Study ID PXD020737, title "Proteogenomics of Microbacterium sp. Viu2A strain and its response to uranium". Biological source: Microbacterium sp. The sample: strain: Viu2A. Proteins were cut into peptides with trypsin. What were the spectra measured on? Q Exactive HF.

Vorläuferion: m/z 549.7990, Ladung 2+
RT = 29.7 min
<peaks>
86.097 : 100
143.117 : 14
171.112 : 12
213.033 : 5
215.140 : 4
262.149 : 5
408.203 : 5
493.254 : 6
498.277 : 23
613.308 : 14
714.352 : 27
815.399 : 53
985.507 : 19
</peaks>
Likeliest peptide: LGITTDHVSR
Certainty: 99%
PTMs: none
Calculated monoisotopic mass: 1097.5829 Da
Bonds covered: 7 of 9
Neutral mass: 1097.583 Da
Peak annotations:
Imm-L/I	86.097
a2	143.117
b2	171.112
IT internal	215.140
y2	262.149
y7^2+	408.203
y9^2+	493.254
y4	498.277
y5	613.308
y6	714.352
y7	815.399
y9	985.507